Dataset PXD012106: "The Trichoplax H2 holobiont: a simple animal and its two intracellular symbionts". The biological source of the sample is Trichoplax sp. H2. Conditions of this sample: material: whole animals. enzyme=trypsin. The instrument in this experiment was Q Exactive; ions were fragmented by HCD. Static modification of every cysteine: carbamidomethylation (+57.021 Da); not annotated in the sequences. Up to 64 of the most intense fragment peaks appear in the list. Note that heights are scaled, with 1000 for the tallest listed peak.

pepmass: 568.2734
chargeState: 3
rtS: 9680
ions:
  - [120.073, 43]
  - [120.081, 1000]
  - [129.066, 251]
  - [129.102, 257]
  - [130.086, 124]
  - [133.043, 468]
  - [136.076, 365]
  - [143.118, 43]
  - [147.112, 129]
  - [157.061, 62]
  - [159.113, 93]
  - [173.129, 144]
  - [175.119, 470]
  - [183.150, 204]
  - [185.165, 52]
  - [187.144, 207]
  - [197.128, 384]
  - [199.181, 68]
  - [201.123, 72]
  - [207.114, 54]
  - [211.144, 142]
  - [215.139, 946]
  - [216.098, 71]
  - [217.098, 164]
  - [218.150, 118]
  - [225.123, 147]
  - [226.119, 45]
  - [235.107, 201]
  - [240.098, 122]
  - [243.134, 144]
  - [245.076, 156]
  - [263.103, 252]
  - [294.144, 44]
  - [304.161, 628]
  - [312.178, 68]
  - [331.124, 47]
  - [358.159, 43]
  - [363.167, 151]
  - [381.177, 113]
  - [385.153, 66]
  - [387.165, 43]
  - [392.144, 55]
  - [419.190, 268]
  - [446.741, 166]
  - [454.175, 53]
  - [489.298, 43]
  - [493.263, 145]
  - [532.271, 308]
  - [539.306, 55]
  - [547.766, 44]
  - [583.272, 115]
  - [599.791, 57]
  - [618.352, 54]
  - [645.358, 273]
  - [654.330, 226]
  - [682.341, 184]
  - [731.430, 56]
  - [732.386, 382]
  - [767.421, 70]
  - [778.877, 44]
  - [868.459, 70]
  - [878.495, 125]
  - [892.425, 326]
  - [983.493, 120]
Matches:
  FDELSQDTIDNIHR | 0.99
PTMs: none; Mass error: +1.5 ppm; Intensity explained: 24%; Cleavages seen: 10 of 13; Protein match: Methyltransferase domain-containing protein (TRIADDRAFT_56142, B3RXA7); Position in protein: 269-282; Residues whose order the peaks leave open: F1-D2, S5-Q6, N11-I12
Marked peaks: [(120.081, "imm F"), (175.119, "y1"), (263.103, "b2"), (654.330, "y5"), (235.107, "a2"), (983.493, "y8"), (868.459, "y7"), (767.421, "y6"), (312.178, "y2"), (599.791, "y10++"), (392.144, "b3"), (539.306, "y4"), (331.124, "internal SQD"), (547.766, "y9-NH3++"), (358.159, "internal DEL")]
Another precursor seems to contribute: EICSLLDER (2+, m/z 567.78): b2 243.134, y2 304.161, y3 419.190, y4 532.271, y5 645.358, y6 732.386, y7 892.425